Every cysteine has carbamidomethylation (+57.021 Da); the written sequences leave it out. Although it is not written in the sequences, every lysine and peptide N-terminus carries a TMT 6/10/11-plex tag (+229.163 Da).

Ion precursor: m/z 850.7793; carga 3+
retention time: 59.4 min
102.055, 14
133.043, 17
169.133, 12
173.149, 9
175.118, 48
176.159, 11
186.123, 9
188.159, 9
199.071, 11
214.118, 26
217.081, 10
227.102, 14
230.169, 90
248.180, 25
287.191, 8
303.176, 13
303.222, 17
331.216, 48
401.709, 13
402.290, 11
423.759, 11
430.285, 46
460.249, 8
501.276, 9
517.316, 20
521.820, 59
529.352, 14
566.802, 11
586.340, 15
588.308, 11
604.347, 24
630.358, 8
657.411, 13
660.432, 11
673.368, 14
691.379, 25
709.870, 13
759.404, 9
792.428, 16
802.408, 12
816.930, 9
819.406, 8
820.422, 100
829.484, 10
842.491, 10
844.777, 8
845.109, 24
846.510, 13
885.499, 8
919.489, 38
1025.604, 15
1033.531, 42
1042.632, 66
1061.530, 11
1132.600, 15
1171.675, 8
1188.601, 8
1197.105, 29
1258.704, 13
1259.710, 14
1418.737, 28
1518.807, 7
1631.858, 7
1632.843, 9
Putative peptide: TVSSSEVNVCSEPVWKQR 0.99
PTMs: only the fixed ones
Elemental formula: C104[13C]8H182N28[15N]2O35S
Mass error: -6.0 ppm
Explained intensity: 80%
Cleavages seen: 16 of 17
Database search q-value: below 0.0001
Residues the ladder does not order: P13-V14
Fragment matches: y1 = 175.118; y2 = 303.176; y3 = 660.432; y4 = 846.510; y4^2+ = 423.759; y6 = 1042.632; y6^2+ = 521.820; y7 = 1171.675; y7^2+ = 586.340; y8 = 1258.704; y9 = 1418.737; y9^2+ = 709.870; y10^2+ = 759.404; y11 = 1631.858; b1 = 331.216; b2 = 430.285; b3 = 517.316; b4 = 604.347; b5 = 691.379; b6 = 820.422; b7 = 919.489; b8 = 1033.531; b9 = 1132.600; b17^2+ = 1188.601; y4-NH3 = 829.484; y6-NH3 = 1025.604; b5-H2O = 673.368; b6-H2O = 802.408; a1 = 303.222; a2 = 402.290; a6 = 792.428; precursor-H2O^3+ = 844.777; precursor-NH3^3+ = 845.109; internal VN-CO = 186.123; internal SE-H2O = 199.071; internal VN = 214.118; internal SE = 217.081; internal EP = 227.102; imm. E = 102.055; imm. C(cam) = 133.043; cleaved tag = 230.169; y8 isotope = 1259.710

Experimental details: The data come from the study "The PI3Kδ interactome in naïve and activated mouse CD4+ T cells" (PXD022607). In terms of species, the sample is from Mus musculus. Experimental condition: material: CD4+ T cell blasts; extract: streptavidin affinity purification; mixed: p110δ-AviTag vs control pull-down, unstimulated vs TCR-stimulated. Proteins were subjected to digestion with trypsin. Measured on Q Exactive Plus (HCD).